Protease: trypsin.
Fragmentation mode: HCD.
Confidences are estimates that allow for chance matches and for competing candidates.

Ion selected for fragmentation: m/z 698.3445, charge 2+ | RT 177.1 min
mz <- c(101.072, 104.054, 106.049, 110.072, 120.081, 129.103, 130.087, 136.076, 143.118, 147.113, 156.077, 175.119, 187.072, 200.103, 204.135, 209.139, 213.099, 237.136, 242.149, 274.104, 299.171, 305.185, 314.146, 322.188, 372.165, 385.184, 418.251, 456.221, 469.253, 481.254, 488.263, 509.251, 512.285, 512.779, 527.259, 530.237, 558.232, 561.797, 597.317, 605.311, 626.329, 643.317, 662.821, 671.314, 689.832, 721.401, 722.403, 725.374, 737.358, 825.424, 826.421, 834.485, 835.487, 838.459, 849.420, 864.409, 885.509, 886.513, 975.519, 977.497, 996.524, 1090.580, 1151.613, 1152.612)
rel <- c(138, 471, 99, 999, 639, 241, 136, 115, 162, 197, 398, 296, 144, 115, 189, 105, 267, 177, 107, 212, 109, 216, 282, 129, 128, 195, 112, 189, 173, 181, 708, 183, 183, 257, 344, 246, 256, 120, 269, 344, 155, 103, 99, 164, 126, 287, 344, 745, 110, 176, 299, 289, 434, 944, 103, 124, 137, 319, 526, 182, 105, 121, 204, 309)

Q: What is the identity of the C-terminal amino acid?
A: Arginine, written R.

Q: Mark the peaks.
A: 175.119 [y1]; 322.188 [y2]; 469.253 [y3]; 597.317 [y4]; 725.374 [y5]; 838.459 [y6]; 975.519 [y7]; 488.263 [y7²⁺]; 561.797 [y8²⁺]; 605.311 [y9²⁺]; 662.821 [y10²⁺]; 187.072 [b2]; 274.104 [b3]; 558.232 [b5]; 671.314 [b6]; 530.237 [a5]; 643.317 [a6]; 689.832 [precursor-NH3²⁺]; 242.149 [int LQ]; 372.165 [int SFH]; 101.072 [immonium Q]; 110.072 [immonium H]; 120.081 [immonium F]

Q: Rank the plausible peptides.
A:
1. ADSFHLQQFFR | 99%

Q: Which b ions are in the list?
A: b2, b3, b5 and b6.